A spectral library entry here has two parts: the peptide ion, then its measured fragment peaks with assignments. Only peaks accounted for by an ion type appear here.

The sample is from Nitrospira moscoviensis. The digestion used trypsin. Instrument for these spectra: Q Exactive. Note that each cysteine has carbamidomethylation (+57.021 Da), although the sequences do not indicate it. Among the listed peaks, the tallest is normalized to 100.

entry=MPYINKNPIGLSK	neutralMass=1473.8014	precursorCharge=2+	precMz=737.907
# Mass	height	assignment
392.161	100	b3
614.383	90	y6
129.102	77	y1-H2O
234.144	74	y2
104.053	69	immonium M
404.249	68	y4
136.075	66	immonium Y
970.562	39	y9
147.112	35	y1
728.426	34	y7
201.104	32	a2
130.086	23	y1-NH3
374.205	22	int PYI
216.133	22	y2-H2O
229.100	18	b2
623.857	18	y11(2+)
347.226	14	y3
$$$$
Estimated probability: 99%